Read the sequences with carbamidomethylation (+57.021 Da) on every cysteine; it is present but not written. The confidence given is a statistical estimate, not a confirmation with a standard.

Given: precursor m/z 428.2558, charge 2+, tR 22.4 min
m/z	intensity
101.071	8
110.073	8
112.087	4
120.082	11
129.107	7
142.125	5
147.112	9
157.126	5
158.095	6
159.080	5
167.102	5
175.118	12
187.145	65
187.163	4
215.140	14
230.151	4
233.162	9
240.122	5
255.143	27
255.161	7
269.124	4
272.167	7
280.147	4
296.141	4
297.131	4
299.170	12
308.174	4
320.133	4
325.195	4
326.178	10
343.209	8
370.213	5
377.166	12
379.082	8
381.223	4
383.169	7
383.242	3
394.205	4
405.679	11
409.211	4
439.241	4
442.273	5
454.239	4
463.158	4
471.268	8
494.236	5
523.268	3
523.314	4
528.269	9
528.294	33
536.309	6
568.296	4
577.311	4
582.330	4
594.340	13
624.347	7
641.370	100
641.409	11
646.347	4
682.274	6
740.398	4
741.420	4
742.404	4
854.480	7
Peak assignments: 175.118 -> y1, 272.167 -> y2, 343.209 -> y3, 471.268 -> y4, 528.294 -> y5, 641.370 -> y6, 215.140 -> b2, 158.095 -> y1-NH3, 255.143 -> y2-NH3, 326.178 -> y3-NH3, 454.239 -> y4-NH3, 624.347 -> y6-NH3, 187.145 -> a2, 299.170 -> int(LGQ), 101.071 -> immonium Q, 112.087 -> immonium R-NH3
Proposed sequence: TILGQAPR
Estimated confidence: 0.99
Calculated mass: 854.4974 Da | Precursor mass error: -0.4 ppm

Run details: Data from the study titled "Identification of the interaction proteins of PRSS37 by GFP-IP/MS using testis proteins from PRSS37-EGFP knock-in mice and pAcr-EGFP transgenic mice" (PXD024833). Sample species: Mus musculus. Sample details: material: testis; genotype: PRSS37-EGFP knock-in heterozygous; extract: anti-GFP immunoprecipitation. Proteolytic enzyme: trypsin. Spectra from TripleTOF 5600.